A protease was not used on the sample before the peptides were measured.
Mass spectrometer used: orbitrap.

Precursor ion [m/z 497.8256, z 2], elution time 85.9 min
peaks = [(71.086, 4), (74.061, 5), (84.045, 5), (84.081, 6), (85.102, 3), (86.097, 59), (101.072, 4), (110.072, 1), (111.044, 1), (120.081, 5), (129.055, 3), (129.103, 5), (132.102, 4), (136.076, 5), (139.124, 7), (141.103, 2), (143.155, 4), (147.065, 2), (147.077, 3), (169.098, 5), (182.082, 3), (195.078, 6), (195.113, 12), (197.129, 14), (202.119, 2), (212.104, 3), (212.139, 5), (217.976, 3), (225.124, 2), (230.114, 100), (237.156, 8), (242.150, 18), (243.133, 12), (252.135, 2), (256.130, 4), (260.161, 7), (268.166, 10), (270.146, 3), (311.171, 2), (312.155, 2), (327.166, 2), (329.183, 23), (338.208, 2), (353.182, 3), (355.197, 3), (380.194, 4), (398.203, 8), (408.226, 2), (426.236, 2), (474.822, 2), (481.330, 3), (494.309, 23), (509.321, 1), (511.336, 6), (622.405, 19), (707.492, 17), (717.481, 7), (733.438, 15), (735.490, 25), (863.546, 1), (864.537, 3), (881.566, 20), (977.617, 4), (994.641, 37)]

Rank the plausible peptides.
[Gln->pyro-Glu]-QLLRKIQL (high, 99%)

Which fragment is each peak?
86.097 [L/I immonium], 994.641 [p], 735.490 [b6], 494.309 [b4], 622.405 [b5], 242.150 [y2-H2O], 707.492 [a6], 197.129 [a2], 243.133 [y2-NH3], 717.481 [b6-H2O], 260.161 [y2], 84.081 [K-NH3 immonium], 84.045 [a1], 101.072 [Q immonium], 132.102 [y1], 338.208 [b3], 225.124 [b2], 863.546 [b7]

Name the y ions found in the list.
y1 and y2.

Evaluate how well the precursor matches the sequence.
Theory gives m/z 497.8240; the error is then +3.2 ppm.

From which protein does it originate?
26S proteasome non-ATPase regulatory subunit 13 (PSMD13, Q9UNM6), residues 267 to 274.

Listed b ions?
b2, b3, b4, b5, b6 and b7.